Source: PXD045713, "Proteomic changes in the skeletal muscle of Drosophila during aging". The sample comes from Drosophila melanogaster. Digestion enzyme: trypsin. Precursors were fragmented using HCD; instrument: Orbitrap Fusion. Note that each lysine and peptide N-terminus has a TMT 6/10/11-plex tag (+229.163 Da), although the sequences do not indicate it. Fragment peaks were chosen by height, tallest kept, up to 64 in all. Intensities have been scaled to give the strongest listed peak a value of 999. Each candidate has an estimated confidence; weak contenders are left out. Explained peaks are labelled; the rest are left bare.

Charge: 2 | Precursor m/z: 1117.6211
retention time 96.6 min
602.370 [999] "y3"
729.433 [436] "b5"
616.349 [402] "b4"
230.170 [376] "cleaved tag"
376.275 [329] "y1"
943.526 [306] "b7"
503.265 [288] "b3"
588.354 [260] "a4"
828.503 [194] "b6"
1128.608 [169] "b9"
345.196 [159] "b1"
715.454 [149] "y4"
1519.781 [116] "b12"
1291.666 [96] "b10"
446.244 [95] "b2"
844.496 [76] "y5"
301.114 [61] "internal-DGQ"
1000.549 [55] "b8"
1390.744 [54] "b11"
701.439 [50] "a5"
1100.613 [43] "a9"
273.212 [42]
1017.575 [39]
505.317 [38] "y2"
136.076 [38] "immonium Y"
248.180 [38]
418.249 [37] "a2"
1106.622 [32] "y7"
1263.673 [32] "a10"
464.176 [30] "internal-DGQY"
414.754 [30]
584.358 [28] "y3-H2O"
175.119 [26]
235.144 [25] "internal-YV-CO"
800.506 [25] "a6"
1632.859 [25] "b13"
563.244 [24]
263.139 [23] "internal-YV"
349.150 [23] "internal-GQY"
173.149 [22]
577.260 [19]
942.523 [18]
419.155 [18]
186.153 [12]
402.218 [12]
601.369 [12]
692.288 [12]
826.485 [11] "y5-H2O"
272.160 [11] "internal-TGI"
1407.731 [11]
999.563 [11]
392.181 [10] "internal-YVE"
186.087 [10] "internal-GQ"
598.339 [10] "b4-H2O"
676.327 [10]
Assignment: DTGILVDGQYVEIPEK - 99%
Molecular formula: C95[13C]8H166N20[15N]2O32 | Precursor mass error: +1.3 ppm | Matched intensity: 93% | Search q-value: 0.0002 | From protein: Large ribosomal subunit protein mL41 (mRpL41, Q7JZM8) | Residues: 66-81 | Taxon: Drosophila melanogaster | Neutral mass: 2233.228 Da